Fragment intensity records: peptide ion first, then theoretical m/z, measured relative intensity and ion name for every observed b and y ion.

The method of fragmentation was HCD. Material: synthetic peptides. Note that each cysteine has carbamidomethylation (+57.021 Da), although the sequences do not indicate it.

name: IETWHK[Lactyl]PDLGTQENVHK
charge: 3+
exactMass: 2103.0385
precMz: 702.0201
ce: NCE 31
ms2:
- [147.1128, 62, "y1"]
- [243.1339, 100, "b2"]
- [284.1717, 57, "y2"]
- [313.6665, 3, "y5^2"]
- [344.1816, 15, "b3"]
- [383.2401, 2, "y3"]
- [428.2196, 10, "y7^2"]
- [456.7303, 17, "y8^2"]
- [497.2831, 22, "y4"]
- [513.2723, 15, "y9^2"]
- [540.2615, 7, "b8^2"]
- [625.3142, 36, "b10^2"]
- [626.3256, 56, "y5"]
- [667.3198, 13, "b5"]
- [719.3702, 19, "y12^2"]
- [787.8997, 12, "y13^2"]
- [855.4319, 24, "y7"]
- [861.4101, 16, "b14^2"]
- [867.4359, 32, "b6"]
- [880.9394, 3, "y14^2"]
- [912.4534, 34, "y8"]
- [931.4632, 35, "y15^2"]
- [995.9845, 1, "y16^2"]
- [1025.5375, 31, "y9"]
- [1079.5156, 16, "b8"]
- [1237.6172, 38, "y11"]
- [1437.7333, 9, "y12"]
- [1574.7921, 1, "y13"]

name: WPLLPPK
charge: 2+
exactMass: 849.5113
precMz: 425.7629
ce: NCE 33
ms2:
- [147.1128, 19, "y1"]
- [244.1656, 22, "y2"]
- [284.1393, 4, "b2"]
- [332.7232, 6, "y6^2"]
- [341.2183, 100, "y3"]
- [397.2234, 2, "b3"]
- [454.3024, 14, "y4"]
- [510.3075, 2, "b4"]
- [567.3865, 3, "y5"]
- [664.4392, 20, "y6"]

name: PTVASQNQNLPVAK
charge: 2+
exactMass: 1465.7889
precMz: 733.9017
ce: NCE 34
ms2:
- [147.1128, 23, "y1"]
- [199.1077, 45, "b2"]
- [218.1499, 36, "y2"]
- [298.1761, 25, "b3"]
- [317.2183, 5, "y3"]
- [369.2133, 16, "b4"]
- [414.2711, 100, "y4"]
- [456.2453, 13, "b5"]
- [527.3552, 12, "y5"]
- [641.3981, 15, "y6"]
- [769.4567, 7, "y7"]
- [826.4053, 7, "b8"]
- [883.4996, 22, "y8"]
- [940.4483, 6, "b9"]
- [1011.5582, 9, "y9"]
- [1053.5323, 14, "b10"]
- [1098.5902, 50, "y10"]
- [1169.6273, 40, "y11"]
- [1268.6957, 23, "y12"]
- [1369.7434, 8, "y13"]

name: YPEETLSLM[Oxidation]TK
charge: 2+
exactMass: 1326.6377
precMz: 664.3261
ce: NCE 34
ms2:
- [147.1128, 26, "y1"]
- [248.1605, 34, "y2"]
- [261.1234, 45, "b2"]
- [390.1660, 22, "b3"]
- [395.1959, 33, "y3"]
- [508.2799, 18, "y4"]
- [519.2086, 11, "b4"]
- [582.7945, 100, "y10^2"]
- [595.3120, 50, "y5"]
- [708.3961, 36, "y6"]
- [809.4437, 48, "y7"]
- [820.3723, 6, "b7"]
- [938.4863, 77, "y8"]
- [1067.5289, 89, "y9"]
- [1164.5817, 24, "y10"]

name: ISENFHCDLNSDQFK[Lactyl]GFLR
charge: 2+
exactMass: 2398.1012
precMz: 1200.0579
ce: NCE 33
ms2:
- [175.1190, 91, "y1"]
- [201.1234, 19, "b2"]
- [492.2929, 71, "y4"]
- [591.2773, 21, "b5"]
- [692.4090, 30, "y5"]
- [728.3362, 61, "b6"]
- [967.5359, 99, "y7"]
- [1082.5629, 25, "y8"]
- [1169.5950, 100, "y9"]
- [1283.6378, 97, "y10"]
- [1396.7219, 82, "y11"]
- [1511.7489, 97, "y12"]

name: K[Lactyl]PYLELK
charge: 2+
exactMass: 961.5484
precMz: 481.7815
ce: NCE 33
ms2:
- [147.1128, 40, "y1"]
- [260.1969, 37, "y2"]
- [298.1761, 26, "b2"]
- [381.7234, 21, "y6^2"]
- [389.2395, 15, "y3"]
- [461.2395, 19, "b3"]
- [502.3235, 18, "y4"]
- [574.3235, 11, "b4"]
- [665.3868, 34, "y5"]
- [703.3661, 14, "b5"]
- [762.4396, 100, "y6"]

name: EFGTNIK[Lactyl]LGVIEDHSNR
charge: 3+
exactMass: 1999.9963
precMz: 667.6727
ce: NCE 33
ms2:
- [175.1190, 10, "y1"]
- [257.1300, 4, "y4^2"]
- [277.1183, 7, "b2"]
- [289.1619, 4, "y2"]
- [314.6435, 4, "y5^2"]
- [334.1397, 3, "b3"]
- [376.1939, 16, "y3"]
- [379.1648, 6, "y6^2"]
- [435.7068, 21, "y7^2"]
- [485.2411, 7, "y8^2"]
- [488.2609, 2, "b8^2"]
- [513.2528, 55, "y4"]
- [513.7518, 35, "y9^2"]
- [570.2938, 44, "y10^2"]
- [628.2798, 29, "y5"]
- [670.3519, 38, "y11^2"]
- [726.8939, 10, "y12^2"]
- [757.3223, 49, "y6"]
- [783.9153, 6, "y13^2"]
- [862.9500, 6, "y15^2"]
- [870.4064, 61, "y7"]
- [969.4749, 15, "y8"]
- [975.5146, 2, "b8"]
- [1026.4963, 100, "y9"]
- [1139.5803, 56, "y10"]
- [1339.6964, 18, "y11"]
- [1452.7805, 2, "y12"]

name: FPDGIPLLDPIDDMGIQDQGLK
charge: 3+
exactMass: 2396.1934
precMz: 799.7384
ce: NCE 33
ms2:
- [147.1128, 23, "y1"]
- [245.1284, 8, "b2"]
- [260.1969, 6, "y2"]
- [317.2183, 16, "y3"]
- [360.1554, 7, "b3"]
- [417.1768, 13, "b4"]
- [445.2769, 28, "y4"]
- [495.2579, 3, "y9^2"]
- [530.2609, 56, "b5"]
- [560.3038, 28, "y5"]
- [627.3137, 10, "b6"]
- [688.3624, 49, "y6"]
- [715.3532, 13, "y13^2"]
- [740.3978, 26, "b7"]
- [801.4465, 20, "y7"]
- [853.4818, 21, "b8"]
- [858.4680, 100, "y8"]
- [968.5088, 91, "b9"]
- [989.5084, 24, "y9"]
- [1104.5354, 20, "y10"]
- [1178.6456, 5, "b11"]
- [1219.5624, 69, "y11"]
- [1332.6464, 8, "y12"]
- [1408.6995, 14, "b13"]
- [1429.6991, 7, "y13"]
- [1544.7261, 4, "y14"]
- [1596.7615, 3, "b15"]

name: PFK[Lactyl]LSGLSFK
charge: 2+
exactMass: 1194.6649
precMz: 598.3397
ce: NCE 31
ms2:
- [147.1128, 100, "y1"]
- [245.1284, 46, "b2"]
- [294.1812, 37, "y2"]
- [376.2211, 1, "y7^2"]
- [381.2133, 28, "y3"]
- [408.2367, 4, "b7^2"]
- [445.2445, 77, "b3"]
- [451.7527, 10, "b8^2"]
- [476.2791, 5, "y8^2"]
- [494.2973, 11, "y4"]
- [549.8134, 15, "y9^2"]
- [551.3188, 19, "y5"]
- [558.3286, 20, "b4"]
- [638.3508, 88, "y6"]
- [751.4349, 90, "y7"]
- [902.4982, 9, "b8"]
- [951.5510, 90, "y8"]
- [1049.5667, 2, "b9"]
- [1098.6194, 56, "y9"]

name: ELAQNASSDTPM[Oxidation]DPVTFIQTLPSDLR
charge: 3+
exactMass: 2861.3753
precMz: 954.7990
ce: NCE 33
ms2:
- [175.1190, 28, "y1"]
- [243.1339, 15, "b2"]
- [288.2030, 74, "y2"]
- [294.1610, 5, "y5^2"]
- [314.1711, 7, "b3"]
- [442.2296, 6, "b4"]
- [587.3148, 100, "y5"]
- [627.3097, 14, "b6"]
- [700.3988, 30, "y6"]
- [714.3417, 5, "b7"]
- [801.4465, 31, "y7"]
- [929.5051, 50, "y8"]
- [1017.4484, 14, "b10"]
- [1042.5891, 26, "y9"]
- [1189.6576, 35, "y10"]
- [1290.7052, 28, "y11"]
- [1486.8264, 14, "y13"]

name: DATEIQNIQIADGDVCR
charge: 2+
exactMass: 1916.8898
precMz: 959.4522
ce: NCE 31
ms2:
- [175.1190, 86, "y1"]
- [187.0713, 22, "b2"]
- [288.1190, 25, "b3"]
- [335.1496, 30, "y2"]
- [417.1616, 90, "b4"]
- [434.2180, 82, "y3"]
- [453.2109, 5, "y8^2"]
- [530.2457, 31, "b5"]
- [549.2449, 3, "y4"]
- [606.2664, 69, "y5"]
- [658.3043, 10, "b6"]
- [721.2933, 32, "y6"]
- [751.3750, 10, "y13^2"]
- [772.3472, 20, "b7"]
- [792.3305, 100, "y7"]
- [885.4312, 18, "b8"]
- [901.9387, 15, "y16^2"]
- [905.4146, 43, "y8"]
- [1033.4731, 57, "y9"]
- [1146.5571, 18, "y10"]
- [1260.6001, 43, "y11"]
- [1388.6587, 31, "y12"]
- [1501.7428, 10, "y13"]

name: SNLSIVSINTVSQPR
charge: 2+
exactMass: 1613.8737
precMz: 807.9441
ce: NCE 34
ms2:
- [175.1190, 59, "y1"]
- [202.0822, 26, "b2"]
- [272.1717, 16, "y2"]
- [315.1663, 100, "b3"]
- [400.2303, 9, "y3"]
- [515.2824, 40, "b5"]
- [614.3508, 13, "b6"]
- [701.3828, 17, "b7"]
- [764.4281, 31, "y14^2"]
- [928.5098, 11, "b9"]

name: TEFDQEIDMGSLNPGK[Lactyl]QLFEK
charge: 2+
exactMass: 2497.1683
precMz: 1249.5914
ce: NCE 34
ms2:
- [147.1128, 12, "y1"]
- [231.0975, 33, "b2"]
- [276.1554, 11, "y2"]
- [378.1660, 9, "b3"]
- [423.2238, 18, "y3"]
- [493.1929, 10, "b4"]
- [536.3079, 15, "y4"]
- [621.2515, 9, "b5"]
- [664.3665, 17, "y5"]
- [750.2941, 13, "b6"]
- [863.3781, 4, "b7"]
- [864.4825, 8, "y6"]
- [921.5040, 8, "y7"]
- [978.4051, 6, "b8"]
- [1018.5568, 100, "y8"]
- [1132.5997, 23, "y9"]
- [1245.6837, 5, "y10"]
- [1332.7158, 11, "y11"]
- [1389.7373, 20, "y12"]
- [1520.7777, 9, "y13"]
- [1635.8047, 20, "y14"]
- [1748.8888, 7, "y15"]

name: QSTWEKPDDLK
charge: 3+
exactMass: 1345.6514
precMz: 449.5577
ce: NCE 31
ms2:
- [147.1128, 71, "y1"]
- [216.0979, 8, "b2"]
- [260.1969, 100, "y2"]
- [294.1554, 18, "y5^2"]
- [317.1456, 4, "b3"]
- [358.2029, 13, "y6^2"]
- [375.2238, 15, "y3"]
- [380.6848, 1, "b6^2"]
- [422.7242, 8, "y7^2"]
- [429.2112, 2, "b7^2"]
- [503.2249, 1, "b4"]
- [515.7639, 25, "y8^2"]
- [544.2382, 2, "b9^2"]
- [566.2877, 13, "y9^2"]
- [587.3035, 71, "y5"]
- [609.8037, 10, "y10^2"]
- [715.3985, 12, "y6"]
- [844.4411, 15, "y7"]
- [1030.5204, 3, "y8"]